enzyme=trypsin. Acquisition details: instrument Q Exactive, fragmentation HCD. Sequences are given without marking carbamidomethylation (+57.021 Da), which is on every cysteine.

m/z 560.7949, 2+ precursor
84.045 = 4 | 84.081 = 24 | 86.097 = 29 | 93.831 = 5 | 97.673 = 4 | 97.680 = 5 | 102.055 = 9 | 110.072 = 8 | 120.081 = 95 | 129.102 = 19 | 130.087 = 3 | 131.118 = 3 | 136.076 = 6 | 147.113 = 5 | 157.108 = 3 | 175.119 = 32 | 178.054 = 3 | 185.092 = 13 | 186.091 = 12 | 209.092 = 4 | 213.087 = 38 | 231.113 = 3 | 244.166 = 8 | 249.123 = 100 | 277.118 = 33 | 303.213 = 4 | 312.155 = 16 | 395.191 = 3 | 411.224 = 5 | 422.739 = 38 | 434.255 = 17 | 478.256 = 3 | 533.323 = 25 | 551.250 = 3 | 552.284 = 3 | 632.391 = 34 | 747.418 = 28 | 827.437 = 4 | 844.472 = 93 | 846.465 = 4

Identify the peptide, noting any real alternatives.
FEPDVVMKR
Confidence: confident
Alternatives: none

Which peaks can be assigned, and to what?
y1 175.119 | y2 303.213 | y3 434.255 | y4 533.323 | y5 632.391 | y6 747.418 | y7 844.472 | y7++ 422.739 | b2 277.118 | y1-H2O 157.108 | y7-NH3 827.437 | y8-H2O++ 478.256 | a2 249.123 | p-NH3++ 552.284 | internal PD-CO 185.092 | internal PD 213.087 | internal PDV 312.155 | internal PDVV 411.224 | imm. E-H2O 84.045 | imm. K-NH3 84.081 | imm. E 102.055 | imm. F 120.081

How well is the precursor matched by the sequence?
The error is +0.5 ppm, given a calculated m/z of 560.7946.

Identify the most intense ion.
m/z: 249.123 | Ion: a2 | Description: the first 2 residues (FE), charge 1+, minus CO

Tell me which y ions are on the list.
y1, y2, y3, y4, y5, y6 and y7.